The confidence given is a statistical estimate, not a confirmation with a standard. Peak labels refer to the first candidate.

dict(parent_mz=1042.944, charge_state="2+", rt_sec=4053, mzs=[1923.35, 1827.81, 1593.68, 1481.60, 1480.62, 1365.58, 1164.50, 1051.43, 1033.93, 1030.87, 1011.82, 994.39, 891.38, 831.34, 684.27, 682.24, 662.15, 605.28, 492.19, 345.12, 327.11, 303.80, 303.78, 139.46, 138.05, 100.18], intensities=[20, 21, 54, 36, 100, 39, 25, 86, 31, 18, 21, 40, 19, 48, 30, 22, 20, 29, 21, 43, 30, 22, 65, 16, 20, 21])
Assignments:
| m/z | ion |
|---|---|
| 327.11 | b3-H2O |
| 345.12 | b3 |
| 492.19 | b4 |
| 605.28 | b5 |
| 684.27 | y5 |
| 831.34 | y6 |
| 994.39 | y7 |
| 1033.93 | parent-H2O++ |
| 1051.43 | y8 |
| 1164.50 | y9 |
| 1365.58 | y11 |
| 1480.62 | y12 |
| 1593.68 | y13 |
| 1827.81 | y15 |
Candidate: C[+57.0215]PSFLDSNLGYFGYC[+57.0215]ER
Est. probability: 0.99
Not ruled out: -
Monoisotopic mass: 2083.8768 Da; Backbone bonds with an ion: 10 of 16; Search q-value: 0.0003; Measured neutral mass: 2083.873 Da

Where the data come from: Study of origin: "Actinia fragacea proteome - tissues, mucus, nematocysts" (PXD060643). Sample organism: Actinia fragacea. Recorded for this sample: extract: SDT buffer protein extract, trypsin digest. enzyme=trypsin. Instrument = Q Exactive HF; fragmentation = HCD.